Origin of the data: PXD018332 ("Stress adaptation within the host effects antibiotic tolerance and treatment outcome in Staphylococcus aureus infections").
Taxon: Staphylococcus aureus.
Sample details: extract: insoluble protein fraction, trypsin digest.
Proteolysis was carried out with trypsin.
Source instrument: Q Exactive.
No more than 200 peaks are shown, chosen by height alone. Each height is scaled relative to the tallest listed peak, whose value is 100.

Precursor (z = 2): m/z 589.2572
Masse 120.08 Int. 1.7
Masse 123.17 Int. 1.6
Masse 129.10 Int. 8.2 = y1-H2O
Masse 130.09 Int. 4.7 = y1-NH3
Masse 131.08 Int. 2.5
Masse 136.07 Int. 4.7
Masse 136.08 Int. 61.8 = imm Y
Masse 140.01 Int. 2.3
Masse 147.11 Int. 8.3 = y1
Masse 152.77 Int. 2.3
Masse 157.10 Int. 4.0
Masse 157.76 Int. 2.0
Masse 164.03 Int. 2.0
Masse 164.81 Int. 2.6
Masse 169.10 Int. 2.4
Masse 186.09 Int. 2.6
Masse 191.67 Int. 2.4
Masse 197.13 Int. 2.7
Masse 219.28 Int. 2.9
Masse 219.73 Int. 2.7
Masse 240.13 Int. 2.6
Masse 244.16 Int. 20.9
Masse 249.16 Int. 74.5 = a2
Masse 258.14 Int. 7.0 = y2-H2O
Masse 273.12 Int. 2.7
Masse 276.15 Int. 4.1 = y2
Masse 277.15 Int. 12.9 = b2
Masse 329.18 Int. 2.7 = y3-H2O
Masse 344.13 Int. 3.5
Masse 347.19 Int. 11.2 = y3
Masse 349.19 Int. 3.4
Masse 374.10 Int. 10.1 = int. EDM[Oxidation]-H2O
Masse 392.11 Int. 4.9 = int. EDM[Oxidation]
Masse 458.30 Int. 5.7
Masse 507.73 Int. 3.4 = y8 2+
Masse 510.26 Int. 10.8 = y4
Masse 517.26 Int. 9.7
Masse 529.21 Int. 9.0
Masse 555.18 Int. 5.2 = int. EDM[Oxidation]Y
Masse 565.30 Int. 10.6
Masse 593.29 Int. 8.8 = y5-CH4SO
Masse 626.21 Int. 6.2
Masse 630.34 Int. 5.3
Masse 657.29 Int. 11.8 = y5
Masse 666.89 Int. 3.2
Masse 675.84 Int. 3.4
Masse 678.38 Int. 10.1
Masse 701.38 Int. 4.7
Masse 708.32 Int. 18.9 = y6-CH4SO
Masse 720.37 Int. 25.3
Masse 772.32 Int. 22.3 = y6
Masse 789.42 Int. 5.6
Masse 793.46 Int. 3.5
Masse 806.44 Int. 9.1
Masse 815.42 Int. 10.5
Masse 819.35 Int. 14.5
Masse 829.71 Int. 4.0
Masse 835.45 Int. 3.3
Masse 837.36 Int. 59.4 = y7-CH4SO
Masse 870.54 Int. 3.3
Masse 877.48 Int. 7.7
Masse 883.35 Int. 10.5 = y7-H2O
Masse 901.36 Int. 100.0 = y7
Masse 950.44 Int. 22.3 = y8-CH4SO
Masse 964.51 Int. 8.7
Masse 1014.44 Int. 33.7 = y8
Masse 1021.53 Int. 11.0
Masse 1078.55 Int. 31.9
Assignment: YLEDM[Oxidation]YAEK (confident)
Mods: oxidation on M5
Theoretical neutral mass: 1176.5009 Da
Mass error: -0.9 ppm
Matched intensity: 65%
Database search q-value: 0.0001
From protein: Alanine dehydrogenase 1 (ald1, P63478)
Organism: Staphylococcus aureus
Order not fixed by the main ion series: none